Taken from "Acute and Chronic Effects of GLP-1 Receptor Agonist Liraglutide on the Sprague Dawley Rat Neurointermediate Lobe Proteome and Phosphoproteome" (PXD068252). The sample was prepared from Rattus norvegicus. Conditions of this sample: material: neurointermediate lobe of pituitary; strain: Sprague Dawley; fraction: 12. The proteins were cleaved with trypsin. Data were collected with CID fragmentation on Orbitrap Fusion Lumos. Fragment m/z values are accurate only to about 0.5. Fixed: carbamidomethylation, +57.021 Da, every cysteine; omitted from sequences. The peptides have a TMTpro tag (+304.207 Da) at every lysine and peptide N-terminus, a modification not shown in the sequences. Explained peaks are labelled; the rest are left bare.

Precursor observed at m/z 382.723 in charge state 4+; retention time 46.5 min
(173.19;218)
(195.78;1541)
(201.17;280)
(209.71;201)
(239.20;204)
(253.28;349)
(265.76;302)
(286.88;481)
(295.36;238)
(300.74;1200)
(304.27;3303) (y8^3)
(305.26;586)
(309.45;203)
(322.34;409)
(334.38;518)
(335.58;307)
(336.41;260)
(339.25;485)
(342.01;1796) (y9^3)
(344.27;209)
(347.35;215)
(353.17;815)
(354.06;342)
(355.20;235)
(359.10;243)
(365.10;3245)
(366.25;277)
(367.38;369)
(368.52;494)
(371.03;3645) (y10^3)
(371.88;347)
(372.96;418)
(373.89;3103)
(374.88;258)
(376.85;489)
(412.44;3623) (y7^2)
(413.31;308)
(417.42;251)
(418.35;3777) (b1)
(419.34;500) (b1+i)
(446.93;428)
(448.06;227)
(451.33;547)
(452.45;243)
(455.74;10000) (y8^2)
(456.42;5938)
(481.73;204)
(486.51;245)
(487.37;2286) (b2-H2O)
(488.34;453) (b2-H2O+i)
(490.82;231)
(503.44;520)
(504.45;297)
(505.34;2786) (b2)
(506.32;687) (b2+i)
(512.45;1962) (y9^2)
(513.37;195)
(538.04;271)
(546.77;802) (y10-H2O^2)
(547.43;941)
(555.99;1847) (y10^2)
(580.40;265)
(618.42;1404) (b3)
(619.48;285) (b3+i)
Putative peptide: ISLSGVHHFAR (very likely, 85%)
PTMs: only the fixed ones
Monoisotopic mass: 1526.8642 Da
Bond coverage: 4 of 10
Stretches of unproven order: G5-R11